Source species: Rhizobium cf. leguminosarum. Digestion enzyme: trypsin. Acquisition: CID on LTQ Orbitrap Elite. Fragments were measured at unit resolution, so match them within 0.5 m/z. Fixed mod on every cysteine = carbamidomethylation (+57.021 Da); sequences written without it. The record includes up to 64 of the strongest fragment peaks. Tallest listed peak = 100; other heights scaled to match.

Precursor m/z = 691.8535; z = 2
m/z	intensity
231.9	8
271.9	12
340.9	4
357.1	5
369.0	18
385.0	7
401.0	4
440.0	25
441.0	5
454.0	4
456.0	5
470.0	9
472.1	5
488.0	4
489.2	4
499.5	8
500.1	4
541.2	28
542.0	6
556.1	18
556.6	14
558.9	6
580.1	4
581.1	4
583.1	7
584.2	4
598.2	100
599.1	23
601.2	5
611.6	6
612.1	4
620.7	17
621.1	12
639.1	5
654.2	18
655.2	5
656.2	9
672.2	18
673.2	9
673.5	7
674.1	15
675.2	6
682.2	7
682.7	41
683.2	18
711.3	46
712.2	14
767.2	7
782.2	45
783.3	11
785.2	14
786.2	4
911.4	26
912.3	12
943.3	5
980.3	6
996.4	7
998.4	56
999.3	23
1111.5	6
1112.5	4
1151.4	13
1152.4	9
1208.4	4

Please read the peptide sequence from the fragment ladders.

Precursor (2+) at m/z 691.8535: neutral mass 1381.692 Da.

y ladder (C-terminus first), start = water + proton (19.018):
y2 231.9: +212.9 = perhaps G + R, or N + V (order unknown)
y3 369.0: +137.1 = H
y4 440.0: +71.0 = A
y5 541.2: +101.2 = T
y6 598.2: +57.0 = G
y7 711.3: +113.1 = L/I
y8 782.2: +70.9 = A
y9 911.4: +129.2 = E
y10 998.4: +87.0 = S
y11 1111.5: +113.1 = L/I
Gap between the last y ion and the whole peptide (MH+): 271.2 = perhaps D + R (order unknown)

In the b series, reading runs from the N-terminus and begins at a proton (1.007):
b 271.9: +270.9 = perhaps D + R (order unknown)
b 385.0: +113.1 = L/I
b 472.1: +87.1 = S
b 601.2: +129.1 = E
b 672.2: +71.0 = A
b 785.2: +113.0 = L/I
b 943.3: +158.1 = perhaps A + S, or G + T (order unknown)
b 1151.4: +208.1 = perhaps A + H (order unknown)
b 1208.4: +57.0 = G
Last b ion to whole peptide (MH+, less water): 156.3 = R

The steps fix [270.9 Da]LSEALGTAHGR, where a mass stands for residues that they leave open. Any L could be I.

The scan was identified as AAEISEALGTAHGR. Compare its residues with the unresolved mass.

AAE accounts for the 270.9 gap (calc. 271.117).
Total: 1381.695 Da calculated, 1381.692 Da from the precursor.

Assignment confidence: 0.99
Identified fragments:
231.9	y2
271.9	b3
357.1	a4
369.0	y3
385.0	b4
440.0	y4
441.0	y4 isotope
454.0	b5-H2O
456.0	y9++
472.1	b5
499.5	y10++
541.2	y5
542.0	y5 isotope
556.1	y11++
580.1	y6-H2O
583.1	b6-H2O
598.2	y6
599.1	y6 isotope
601.2	b6
620.7	y12++
654.2	b7-H2O
655.2	b7-H2O isotope
656.2	y13++
672.2	b7
673.2	b7 isotope
682.7	prec-H2O++
711.3	y7
712.2	y7 isotope
767.2	b8-H2O
782.2	y8
783.3	y8 isotope
785.2	b8
786.2	b8 isotope
911.4	y9
912.3	y9 isotope
943.3	b10
980.3	y10-H2O
996.4	b11-H2O
998.4	y10
999.3	y10 isotope
1111.5	y11
1112.5	y11 isotope
1151.4	b12
1152.4	b12 isotope
1208.4	b13